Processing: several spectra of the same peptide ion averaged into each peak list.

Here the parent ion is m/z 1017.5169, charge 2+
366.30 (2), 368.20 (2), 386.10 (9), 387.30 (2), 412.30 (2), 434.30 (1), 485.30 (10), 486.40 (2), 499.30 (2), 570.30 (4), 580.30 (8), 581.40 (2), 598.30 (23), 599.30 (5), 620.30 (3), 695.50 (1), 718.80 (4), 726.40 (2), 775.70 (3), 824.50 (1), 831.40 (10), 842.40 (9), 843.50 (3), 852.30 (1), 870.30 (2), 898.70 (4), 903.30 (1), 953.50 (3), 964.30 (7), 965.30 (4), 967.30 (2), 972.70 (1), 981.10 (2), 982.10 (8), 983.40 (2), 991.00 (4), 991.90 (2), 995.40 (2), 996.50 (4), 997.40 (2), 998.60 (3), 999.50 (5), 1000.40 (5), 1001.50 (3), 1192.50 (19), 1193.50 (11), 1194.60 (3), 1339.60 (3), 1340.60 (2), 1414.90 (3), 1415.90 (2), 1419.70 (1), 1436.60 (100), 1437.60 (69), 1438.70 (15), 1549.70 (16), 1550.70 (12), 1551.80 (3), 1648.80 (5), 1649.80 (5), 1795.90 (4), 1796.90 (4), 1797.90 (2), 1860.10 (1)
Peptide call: THFVLPFPVNYVGEC[+57.0215]VR - near certain, 99%
Calculated mass: 2033.0193 Da
Explained intensity: 76%
Backbone bonds with an ion: 8 of 16
Fragment ions: y5+ at 620.30, y8+ at 996.50, y10+ at 1192.50, y11+ at 1339.60, y12+ at 1436.60, y12++ at 718.80, y13+ at 1549.70, y14+ at 1648.80, y15+ at 1795.90, y15++ at 898.70, b3+ at 386.10, b4+ at 485.30, b5+ at 598.30, b7+ at 842.40, b12+ at 1414.90, b5-H2O+ at 580.30, a5+ at 570.30, b3+ M+1 at 387.30, b4+ M+1 at 486.40, b5-H2O+ M+1 at 581.40, b5+ M+1 at 599.30, b7+ M+1 at 843.50, y8+ M+1 at 997.40, y10+ M+1 at 1193.50, y11+ M+1 at 1340.60, b12+ M+1 at 1415.90, y12+ M+1 at 1437.60, y13+ M+1 at 1550.70, y14+ M+1 at 1649.80, y15+ M+1 at 1796.90

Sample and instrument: The sample under study is from Rattus norvegicus. MS/MS fragmentation: CID. MS2 resolution: low (0.5 m/z tolerance).